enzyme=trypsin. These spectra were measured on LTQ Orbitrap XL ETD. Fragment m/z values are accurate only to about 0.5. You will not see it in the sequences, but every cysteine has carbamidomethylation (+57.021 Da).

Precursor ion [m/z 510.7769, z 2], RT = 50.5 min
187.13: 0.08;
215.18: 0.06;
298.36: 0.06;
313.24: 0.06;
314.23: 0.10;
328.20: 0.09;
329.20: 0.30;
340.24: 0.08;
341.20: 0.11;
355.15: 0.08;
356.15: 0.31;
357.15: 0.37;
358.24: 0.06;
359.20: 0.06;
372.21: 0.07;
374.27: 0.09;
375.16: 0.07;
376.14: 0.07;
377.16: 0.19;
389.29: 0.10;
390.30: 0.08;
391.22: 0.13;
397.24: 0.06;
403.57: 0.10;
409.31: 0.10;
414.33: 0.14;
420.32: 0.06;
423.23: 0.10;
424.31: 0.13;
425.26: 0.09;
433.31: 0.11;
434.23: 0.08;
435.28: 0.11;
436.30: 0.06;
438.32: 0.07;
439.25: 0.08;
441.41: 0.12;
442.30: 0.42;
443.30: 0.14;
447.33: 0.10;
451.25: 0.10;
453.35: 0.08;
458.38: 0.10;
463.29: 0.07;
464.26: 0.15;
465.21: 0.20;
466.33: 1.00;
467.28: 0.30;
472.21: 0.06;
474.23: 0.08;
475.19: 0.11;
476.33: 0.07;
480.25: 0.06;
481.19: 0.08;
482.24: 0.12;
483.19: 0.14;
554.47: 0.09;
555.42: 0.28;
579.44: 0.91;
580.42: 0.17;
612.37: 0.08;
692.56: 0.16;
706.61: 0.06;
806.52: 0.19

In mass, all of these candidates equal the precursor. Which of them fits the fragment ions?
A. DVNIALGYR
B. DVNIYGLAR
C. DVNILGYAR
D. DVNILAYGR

C, that is, DVNILGYAR.

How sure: almost certain
Fragment assignments:
mz,ion
187.13,a2
215.18,b2
329.20,b3
409.31,y3
414.33,a4
424.31,b4-H2O
442.30,b4
443.30,b4 iso1
453.35,y8++
466.33,y4
467.28,y4 iso1
555.42,b5
579.44,y5
580.42,y5 iso1
612.37,b6
692.56,y6
806.52,y7